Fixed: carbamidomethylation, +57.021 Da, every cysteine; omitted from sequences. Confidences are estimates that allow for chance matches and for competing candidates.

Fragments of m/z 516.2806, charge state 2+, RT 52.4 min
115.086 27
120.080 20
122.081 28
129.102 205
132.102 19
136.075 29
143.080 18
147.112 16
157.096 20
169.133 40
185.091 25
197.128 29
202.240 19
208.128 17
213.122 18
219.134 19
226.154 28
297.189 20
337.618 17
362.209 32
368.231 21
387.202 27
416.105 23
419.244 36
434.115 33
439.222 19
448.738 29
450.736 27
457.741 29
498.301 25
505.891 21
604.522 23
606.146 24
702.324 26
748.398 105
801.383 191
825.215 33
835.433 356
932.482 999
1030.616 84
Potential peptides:
1) VPSTERMVL (99%)
Error: -1.4 ppm | Share of listed intensity explained: 68% | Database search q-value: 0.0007 | Organism: Homo sapiens | Order not fixed by the main ion series: T4-R6
Matched peaks:
| m/z | ion |
|---|---|
| 132.102 | y1+ |
| 362.209 | y3+ |
| 748.398 | y6+ |
| 835.433 | y7+ |
| 932.482 | y8+ |
| 197.128 | b2+ |
| 801.383 | b7+ |
| 450.736 | b8++ |
| 457.741 | y8-H2O++ |
| 169.133 | a2+ |
| 157.096 | internal PS-CO |
| 185.091 | internal PS |
| 702.324 | internal PSTERM |

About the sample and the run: Species sampled: Homo sapiens. Digestion enzyme: none used. The measurements were made on Orbitrap Fusion Lumos.